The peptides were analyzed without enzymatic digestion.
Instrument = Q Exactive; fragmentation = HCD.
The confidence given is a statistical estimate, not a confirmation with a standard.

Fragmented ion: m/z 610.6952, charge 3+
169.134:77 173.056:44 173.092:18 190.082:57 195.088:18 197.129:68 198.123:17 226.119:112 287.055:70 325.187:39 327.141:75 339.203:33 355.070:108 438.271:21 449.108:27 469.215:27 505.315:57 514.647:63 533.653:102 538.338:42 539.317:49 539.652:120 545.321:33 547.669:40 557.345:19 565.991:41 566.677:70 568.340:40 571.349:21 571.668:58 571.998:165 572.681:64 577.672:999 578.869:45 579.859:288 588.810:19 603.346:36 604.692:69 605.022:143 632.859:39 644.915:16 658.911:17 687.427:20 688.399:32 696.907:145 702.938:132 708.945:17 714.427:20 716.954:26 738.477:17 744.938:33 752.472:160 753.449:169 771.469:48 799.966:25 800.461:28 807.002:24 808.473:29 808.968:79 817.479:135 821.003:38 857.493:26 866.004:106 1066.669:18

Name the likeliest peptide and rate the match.
VPQIKEGKRVLIAAHGN - 99%

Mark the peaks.
577.672 y16^3+, 753.449 y14^2+, 752.472 b14^2+, 696.907 y13^2+, 605.022 p-NH3^3+, 817.479 y15^2+, 866.004 y16^2+, 808.968 y15-NH3^2+, 169.134 a2, 327.141 y3, 604.692 p-H2O^3+, 197.129 b2, 190.082 y2, 173.056 y2-NH3, 632.859 y12^2+, 325.187 b3, 821.003 b15^2+, 545.321 y15^3+, 339.203 b6-H2O^2+, 744.938 y14-NH3^2+, 688.399 y13-NH3^2+, 808.473 y15-H2O^2+, 469.215 y5, 857.493 y16-NH3^2+, 716.954 b13^2+, 438.271 b4